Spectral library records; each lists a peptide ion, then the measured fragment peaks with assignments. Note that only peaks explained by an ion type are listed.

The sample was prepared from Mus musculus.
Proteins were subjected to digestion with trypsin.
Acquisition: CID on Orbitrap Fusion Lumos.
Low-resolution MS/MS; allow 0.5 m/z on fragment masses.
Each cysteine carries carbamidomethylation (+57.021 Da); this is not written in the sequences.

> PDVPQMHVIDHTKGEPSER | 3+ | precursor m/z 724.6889
(213.26,7) [b2]
(312.36,10) [b3]
(488.50,18) [y4]
(512.03,15) [y9-H2O++]
(520.83,23) [y9++]
(621.11,44) [y16+++]
(635.12,12) [y11++]
(648.44,54) [y17-H2O+++ or y17-NH3+++]
(674.45,23) [y6]
(675.59,11) [y6 isotope]
(802.52,13) [y7]
(843.25,14) [b15++]
(903.60,8) [y8]
(904.58,10) [b8]
(931.10,100) [y16++]
(980.78,13) [y17++]
(1040.59,7) [y9]
(1132.67,17) [b10]
(1133.62,11) [b10 isotope]
Match probability: 99%